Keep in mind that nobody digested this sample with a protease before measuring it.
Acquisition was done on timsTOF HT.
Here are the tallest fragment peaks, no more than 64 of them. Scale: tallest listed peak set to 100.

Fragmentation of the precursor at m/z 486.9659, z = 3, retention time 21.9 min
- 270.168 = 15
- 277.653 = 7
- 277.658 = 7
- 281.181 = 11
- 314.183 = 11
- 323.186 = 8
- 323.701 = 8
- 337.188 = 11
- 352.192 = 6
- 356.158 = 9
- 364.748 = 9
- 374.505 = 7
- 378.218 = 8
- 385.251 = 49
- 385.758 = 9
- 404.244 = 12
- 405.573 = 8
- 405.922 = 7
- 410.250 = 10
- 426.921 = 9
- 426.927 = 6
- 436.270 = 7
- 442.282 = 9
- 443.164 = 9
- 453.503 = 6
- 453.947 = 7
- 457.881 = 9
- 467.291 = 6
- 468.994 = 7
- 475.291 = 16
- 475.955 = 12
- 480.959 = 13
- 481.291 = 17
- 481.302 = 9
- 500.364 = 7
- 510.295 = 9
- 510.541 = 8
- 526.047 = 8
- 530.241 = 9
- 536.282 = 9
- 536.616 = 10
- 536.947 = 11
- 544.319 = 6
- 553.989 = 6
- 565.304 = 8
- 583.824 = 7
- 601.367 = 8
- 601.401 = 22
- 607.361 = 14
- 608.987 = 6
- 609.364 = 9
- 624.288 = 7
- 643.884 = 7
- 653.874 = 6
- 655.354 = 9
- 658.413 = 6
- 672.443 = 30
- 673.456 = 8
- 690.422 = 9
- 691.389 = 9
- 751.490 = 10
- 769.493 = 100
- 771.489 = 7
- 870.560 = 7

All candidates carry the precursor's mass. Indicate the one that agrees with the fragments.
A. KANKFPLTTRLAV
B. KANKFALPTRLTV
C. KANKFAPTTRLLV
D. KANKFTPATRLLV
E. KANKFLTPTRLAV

KANKFTPATRLLV, labeled D.

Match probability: 99%
Peak assignments: y(4) 500.364, y(5) 601.401, y(6) 672.443, y(7) 769.493, y(7)++ 385.251, b(3) 314.183, b(4) 442.282, y(7)-H2O 751.490, b(6)-NH3++ 337.188, parent-H2O+++ 480.959, parent-NH3+++ 481.291